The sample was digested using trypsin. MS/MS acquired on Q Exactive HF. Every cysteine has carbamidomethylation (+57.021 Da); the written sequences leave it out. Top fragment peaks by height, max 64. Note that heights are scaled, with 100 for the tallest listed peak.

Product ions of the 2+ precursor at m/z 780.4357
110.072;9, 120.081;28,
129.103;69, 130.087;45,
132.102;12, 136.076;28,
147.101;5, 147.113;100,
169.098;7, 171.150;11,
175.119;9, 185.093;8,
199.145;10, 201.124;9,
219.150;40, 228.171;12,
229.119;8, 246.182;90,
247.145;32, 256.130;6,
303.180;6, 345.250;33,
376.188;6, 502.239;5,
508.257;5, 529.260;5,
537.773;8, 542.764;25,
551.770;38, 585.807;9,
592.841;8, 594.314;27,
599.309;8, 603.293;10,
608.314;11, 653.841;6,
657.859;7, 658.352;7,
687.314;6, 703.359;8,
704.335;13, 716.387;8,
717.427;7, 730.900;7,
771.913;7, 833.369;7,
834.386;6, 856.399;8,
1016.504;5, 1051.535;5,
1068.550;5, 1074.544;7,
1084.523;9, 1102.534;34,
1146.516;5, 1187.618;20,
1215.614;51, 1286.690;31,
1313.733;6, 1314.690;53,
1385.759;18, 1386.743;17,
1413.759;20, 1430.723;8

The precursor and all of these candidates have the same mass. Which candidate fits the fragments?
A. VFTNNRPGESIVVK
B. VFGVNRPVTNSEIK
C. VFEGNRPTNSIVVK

C, sequence VFEGNRPTNSIVVK.

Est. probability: 99%
Fragment matches: 120.081 [imm. F]; 129.103 [y1-H2O]; 130.087 [y1-NH3]; 147.113 [y1]; 171.150 [internal-VV-CO]; 199.145 [internal-VV]; 201.124 [internal-SI]; 219.150 [a2]; 228.171 [y2-H2O]; 246.182 [y2]; 247.145 [b2]; 345.250 [y3]; 376.188 [b3]; 508.257 [b9^2]; 542.764 [b10-H2O^2]; 551.770 [b10^2]; 592.841 [y11^2]; 599.309 [b11-H2O^2]; 608.314 [b11^2]; 703.359 [b6]; 730.900 [y13^2]; 771.913 [prec-NH3^2]; 1074.544 [a10]; 1084.523 [b10-H2O]; 1102.534 [b10]; 1187.618 [a11]; 1215.614 [b11]; 1286.690 [a12]; 1313.733 [y12]; 1314.690 [b12]; 1385.759 [a13]; 1413.759 [b13]